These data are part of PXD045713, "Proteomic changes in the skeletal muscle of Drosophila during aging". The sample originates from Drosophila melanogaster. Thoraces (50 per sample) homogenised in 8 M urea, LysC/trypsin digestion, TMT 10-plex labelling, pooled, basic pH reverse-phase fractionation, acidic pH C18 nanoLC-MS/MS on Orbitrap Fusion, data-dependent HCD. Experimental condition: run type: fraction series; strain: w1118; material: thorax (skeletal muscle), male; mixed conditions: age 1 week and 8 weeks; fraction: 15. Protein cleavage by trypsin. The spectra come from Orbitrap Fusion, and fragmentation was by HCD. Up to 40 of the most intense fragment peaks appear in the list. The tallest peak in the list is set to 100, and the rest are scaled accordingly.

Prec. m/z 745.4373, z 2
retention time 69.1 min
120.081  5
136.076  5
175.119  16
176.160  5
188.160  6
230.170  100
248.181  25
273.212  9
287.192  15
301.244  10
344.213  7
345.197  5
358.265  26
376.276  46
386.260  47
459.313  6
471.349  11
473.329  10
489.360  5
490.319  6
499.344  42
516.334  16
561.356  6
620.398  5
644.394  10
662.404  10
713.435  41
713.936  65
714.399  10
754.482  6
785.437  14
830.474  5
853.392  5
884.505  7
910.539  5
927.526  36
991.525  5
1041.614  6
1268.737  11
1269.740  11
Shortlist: {"(+229.16)-GVLPWQGM(+15.99)K(+229.16)": "98%"}
Formula: C63[13C]8H114N14[15N]2O16S
Error: +4.8 ppm
Cleavages seen: 5 of 8
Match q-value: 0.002
Species: Drosophila melanogaster
Precursor neutral mass: 1488.860 Da
Order not shown by the fragments: P4-Q6, G7-M8
Fragment matches: y1 = 376.276; y6 = 991.525; b1 = 287.192; b2 = 386.260; b3 = 499.344; b6 = 910.539; y2-64 = 459.313; y3-64 = 516.334; y4-64 = 644.394; y5-64 = 830.474; y6-64 = 927.526; a2 = 358.265; a3 = 471.349; precursor-64^2 = 713.435; cleaved tag = 230.170; precursor-64^2 isotope = 713.936